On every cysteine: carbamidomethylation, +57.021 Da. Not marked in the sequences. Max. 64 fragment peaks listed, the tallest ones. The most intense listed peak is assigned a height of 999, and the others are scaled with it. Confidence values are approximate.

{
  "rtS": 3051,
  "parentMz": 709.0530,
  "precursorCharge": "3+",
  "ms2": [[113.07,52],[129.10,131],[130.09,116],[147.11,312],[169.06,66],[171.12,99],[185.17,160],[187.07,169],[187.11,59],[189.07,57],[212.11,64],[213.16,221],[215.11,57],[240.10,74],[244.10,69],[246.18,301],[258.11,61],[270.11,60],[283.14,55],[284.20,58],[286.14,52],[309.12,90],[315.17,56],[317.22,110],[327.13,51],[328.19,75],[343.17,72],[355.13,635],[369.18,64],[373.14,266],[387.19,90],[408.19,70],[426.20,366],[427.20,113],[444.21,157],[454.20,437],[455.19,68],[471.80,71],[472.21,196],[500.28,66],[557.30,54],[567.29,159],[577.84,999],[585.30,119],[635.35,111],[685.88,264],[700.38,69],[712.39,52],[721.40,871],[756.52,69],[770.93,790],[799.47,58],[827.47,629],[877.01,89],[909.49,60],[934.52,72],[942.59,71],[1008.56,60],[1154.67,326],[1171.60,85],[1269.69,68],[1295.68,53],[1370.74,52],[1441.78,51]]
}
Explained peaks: 147.11 = y1 +K | 246.18 = y2 +V | 317.22 = y3 +A | 756.52 = y7 | 942.59 = y9 +AD | 471.80 = y9^2 | 1154.67 = y11 +PD | 577.84 = y11^2 | 1269.69 = y12 +D | 635.35 = y12^2 | 1370.74 = y13 +T | 685.88 = y13^2 | 1441.78 = y14 +A | 721.40 = y14^2 | 770.93 = y15^2 +V | 827.47 = y16^2 +L | 877.01 = y17^2 +V | 934.52 = y18^2 +D | 187.07 = b2 +EG | 258.11 = b3 +A | 373.14 = b4 +D | 472.21 = b5 +V | 585.30 = b6 +L | 129.10 = y1-H2O | 130.09 = y1-NH3 | 712.39 = y14-H2O^2 | 169.06 = b2-H2O | 240.10 = b3-H2O | 355.13 = b4-H2O | 454.20 = b5-H2O | 567.29 = b6-H2O | 444.21 = a5 | 557.30 = a6 | 171.12 = internal VA | 185.17 = internal VL-CO | 187.11 = internal DV-CO | 213.16 = internal VL | 215.11 = internal DV | 244.10 = internal GAD | 284.20 = internal LVA | 286.14 = internal ADV | 328.19 = internal DVL | 343.17 = internal GADV | 387.19 = internal VATD
Candidates: {"EGADVLVATDPDADRLGIAVK": "very high"}
Modified residues: none
Formula: C91H153N25O33
Theoretical neutral mass: 2124.1063 Da
Explained intensity: 85%
Bonds covered: 14 of 20
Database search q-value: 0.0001
Observed mass: 2124.137 Da
Order taken from the database: E1-G2, P11-D12, A13-D14, R15-I18

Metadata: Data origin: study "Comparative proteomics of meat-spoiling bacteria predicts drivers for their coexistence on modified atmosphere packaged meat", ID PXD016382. Sample details: material: bacterial cells; medium: meat simulation medium; time: exponential growth phase. Proteolysis: trypsin. Acquired on Q Exactive HF-X with HCD.